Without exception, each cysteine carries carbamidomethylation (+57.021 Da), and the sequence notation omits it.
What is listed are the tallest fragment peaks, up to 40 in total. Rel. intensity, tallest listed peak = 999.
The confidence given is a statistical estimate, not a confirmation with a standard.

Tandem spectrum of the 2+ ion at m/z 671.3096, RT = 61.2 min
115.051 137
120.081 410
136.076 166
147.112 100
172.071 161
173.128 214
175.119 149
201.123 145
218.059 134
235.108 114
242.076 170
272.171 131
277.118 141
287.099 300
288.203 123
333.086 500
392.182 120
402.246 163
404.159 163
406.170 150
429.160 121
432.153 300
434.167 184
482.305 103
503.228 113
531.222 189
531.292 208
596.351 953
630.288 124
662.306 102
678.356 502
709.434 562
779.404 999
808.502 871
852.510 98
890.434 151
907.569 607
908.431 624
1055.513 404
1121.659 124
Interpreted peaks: 779.404 y6 | 678.356 y5 | 120.081 immonium F | 1055.513 y8 | 287.099 b4 | 531.292 y4 | 434.167 b5 | 402.246 y3 | 172.071 b3 | 890.434 y7-H2O | 406.170 a5 | 175.119 y1 | 277.118 int FE | 115.051 b2 | 288.203 y2 | 662.306 parent-H2O^2+
Possible peptides:
- GGGDFETFENLR, almost certain, 99%
Backbone bonds with an ion: 10 of 11
Protein's organism: Homo sapiens
Cleavage: one end was not made by the enzyme

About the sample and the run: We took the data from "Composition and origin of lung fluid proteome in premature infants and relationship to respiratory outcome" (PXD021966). Taxon: Homo sapiens. The proteins were cleaved with trypsin. MS/MS on Q Exactive, fragmentation by HCD.